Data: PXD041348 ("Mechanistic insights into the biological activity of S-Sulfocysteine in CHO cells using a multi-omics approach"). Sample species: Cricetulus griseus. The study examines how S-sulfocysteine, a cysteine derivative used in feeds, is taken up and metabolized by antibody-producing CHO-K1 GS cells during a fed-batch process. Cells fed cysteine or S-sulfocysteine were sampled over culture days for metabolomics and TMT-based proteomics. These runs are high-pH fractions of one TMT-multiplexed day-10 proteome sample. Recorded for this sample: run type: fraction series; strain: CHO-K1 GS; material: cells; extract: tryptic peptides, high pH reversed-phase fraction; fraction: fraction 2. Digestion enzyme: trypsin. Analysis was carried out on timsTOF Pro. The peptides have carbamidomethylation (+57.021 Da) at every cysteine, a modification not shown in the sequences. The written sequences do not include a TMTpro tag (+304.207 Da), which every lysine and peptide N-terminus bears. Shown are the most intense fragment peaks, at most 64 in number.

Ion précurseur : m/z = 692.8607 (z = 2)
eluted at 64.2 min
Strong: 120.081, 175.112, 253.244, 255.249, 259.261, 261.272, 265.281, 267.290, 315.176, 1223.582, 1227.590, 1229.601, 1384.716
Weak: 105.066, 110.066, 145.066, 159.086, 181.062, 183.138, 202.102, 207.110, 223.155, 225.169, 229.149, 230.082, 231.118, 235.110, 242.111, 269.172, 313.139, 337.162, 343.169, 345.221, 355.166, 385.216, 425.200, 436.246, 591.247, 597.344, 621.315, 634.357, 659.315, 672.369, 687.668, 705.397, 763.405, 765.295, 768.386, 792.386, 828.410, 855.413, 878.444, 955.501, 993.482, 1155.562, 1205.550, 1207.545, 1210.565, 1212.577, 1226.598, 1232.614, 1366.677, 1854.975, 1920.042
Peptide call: SDNFSQNLR, 70%
Measured neutral mass: 1383.707 Da
Matched peaks: 878.444 (y7), 993.482 (y8), 621.315 (b3), 768.386 (b4), 855.413 (b5), 385.216 (y3-NH3), 1384.716 (prec), 120.081 (imm. F)